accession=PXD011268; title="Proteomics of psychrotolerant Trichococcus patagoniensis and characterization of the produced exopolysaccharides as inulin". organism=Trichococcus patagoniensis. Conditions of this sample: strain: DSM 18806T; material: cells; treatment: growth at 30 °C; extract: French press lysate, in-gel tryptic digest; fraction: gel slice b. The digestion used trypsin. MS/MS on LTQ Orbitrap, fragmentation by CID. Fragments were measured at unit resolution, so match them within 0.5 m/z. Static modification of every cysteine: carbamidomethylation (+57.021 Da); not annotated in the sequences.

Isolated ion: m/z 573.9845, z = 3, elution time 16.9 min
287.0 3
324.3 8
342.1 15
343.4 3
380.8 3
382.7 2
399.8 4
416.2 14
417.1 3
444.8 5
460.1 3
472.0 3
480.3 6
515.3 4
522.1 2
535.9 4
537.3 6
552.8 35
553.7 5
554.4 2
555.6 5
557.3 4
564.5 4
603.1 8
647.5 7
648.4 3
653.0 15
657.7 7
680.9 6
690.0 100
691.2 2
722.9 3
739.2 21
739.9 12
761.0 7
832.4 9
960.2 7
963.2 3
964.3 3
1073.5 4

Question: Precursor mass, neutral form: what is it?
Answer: A neutral mass of 1718.932 Da follows from (m/z − 1.00728) × 3.

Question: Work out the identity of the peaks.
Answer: 416.2 y4 | 515.3 y5 | 832.4 y8 | 1073.5 y10 | 537.3 y10^2 | 690.0 y13^2 | 739.2 y14^2 | 342.1 b4 | 380.8 b8^2 | 444.8 b9^2 | 480.3 b10^2 | 603.1 b12^2 | 653.0 b13^2 | 417.1 y4+i

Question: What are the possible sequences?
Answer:
1. GGKVPAHIQAM[+15.9949]VVPGSR (secure)

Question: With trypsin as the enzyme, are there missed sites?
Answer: 1 in total, after K3.

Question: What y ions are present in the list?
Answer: y4, y5, y8, y10, y13 and y14.

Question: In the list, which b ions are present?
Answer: b4, b8, b9, b10, b12 and b13.

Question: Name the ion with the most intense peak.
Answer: Identity of m/z 690.0: y13^2 - the last 13 residues (PAHIQAMVVPGSR), charge 2+.